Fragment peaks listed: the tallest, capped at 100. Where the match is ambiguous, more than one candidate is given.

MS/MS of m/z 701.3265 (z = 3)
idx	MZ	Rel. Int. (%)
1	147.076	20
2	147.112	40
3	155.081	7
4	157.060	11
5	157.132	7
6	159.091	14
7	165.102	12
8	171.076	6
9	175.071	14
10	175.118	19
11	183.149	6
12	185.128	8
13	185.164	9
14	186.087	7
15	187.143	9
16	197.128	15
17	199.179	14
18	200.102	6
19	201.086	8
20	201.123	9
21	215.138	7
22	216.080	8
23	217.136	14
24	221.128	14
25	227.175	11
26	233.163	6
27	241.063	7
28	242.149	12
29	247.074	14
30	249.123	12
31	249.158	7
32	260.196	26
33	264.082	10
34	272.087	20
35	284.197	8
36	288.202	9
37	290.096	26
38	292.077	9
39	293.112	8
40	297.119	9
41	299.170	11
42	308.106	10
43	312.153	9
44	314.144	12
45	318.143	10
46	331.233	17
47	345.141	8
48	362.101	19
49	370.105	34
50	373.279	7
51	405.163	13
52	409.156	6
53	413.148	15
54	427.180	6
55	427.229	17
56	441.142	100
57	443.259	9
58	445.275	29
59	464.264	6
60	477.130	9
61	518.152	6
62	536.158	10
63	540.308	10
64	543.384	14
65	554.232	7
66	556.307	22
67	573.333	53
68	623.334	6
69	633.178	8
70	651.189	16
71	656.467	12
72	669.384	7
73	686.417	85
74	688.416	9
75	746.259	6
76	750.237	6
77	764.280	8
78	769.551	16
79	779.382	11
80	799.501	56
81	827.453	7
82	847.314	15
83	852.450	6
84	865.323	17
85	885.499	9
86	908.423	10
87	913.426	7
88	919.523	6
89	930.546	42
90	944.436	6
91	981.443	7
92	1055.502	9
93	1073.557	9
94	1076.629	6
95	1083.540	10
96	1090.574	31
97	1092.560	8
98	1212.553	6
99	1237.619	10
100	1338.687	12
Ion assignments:
147.08,a2
147.11,y1
157.06,b2-H2O
157.13,AL-CO internal
175.07,b2
185.13,AL internal
186.09,NA internal
187.14,IT-CO internal
197.13,IT-H2O internal
199.18,LL-CO internal
215.14,IT internal
221.13,TF-CO internal
227.18,LL internal
242.15,LQ internal
247.07,DM internal
249.12,TF internal
260.20,y2
264.08,C(+57.02)M-CO internal
272.09,b3-H2O
290.10,b3
292.08,C(+57.02)M internal
299.17,NAL internal
308.11,FC(+57.02) internal
314.14,QNA internal
331.23,y3
362.10,DMD internal
405.16,C(+57.02)ML internal
409.16,TFC(+57.02) internal
427.23,LQNA internal
445.28,y4
477.13,DMDD internal
518.15,b5-H2O
536.16,b5
556.31,y5-NH3
573.33,y5
633.18,b6-H2O
651.19,b6
669.38,y6-NH3
686.42,y6
746.26,b7-H2O
764.28,b7
799.50,y7
847.31,b8-H2O
865.32,b8
930.55,y8
1090.57,y9
1338.69,y11
Possible identities:
1) SSDMDDITFC(+57.02)MLLQNALK	0.99
Modified residues: carbamidomethylation on C10 | Chemical formula: C88H144N22O31S3 | Calculated monoisotopic mass: 2100.9530 Da | Error: +2.2 ppm | Protein: HEAT repeat-containing protein 6 (HEATR6, Q6AI08) | Species: Homo sapiens

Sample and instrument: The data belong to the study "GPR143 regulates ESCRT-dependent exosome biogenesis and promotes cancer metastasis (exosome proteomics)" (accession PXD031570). Organism of origin: Homo sapiens. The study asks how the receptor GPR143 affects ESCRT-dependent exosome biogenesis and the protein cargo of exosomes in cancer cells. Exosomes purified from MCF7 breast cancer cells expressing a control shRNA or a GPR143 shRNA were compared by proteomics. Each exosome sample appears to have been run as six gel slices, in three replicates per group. Note that the instrument was Q Exactive.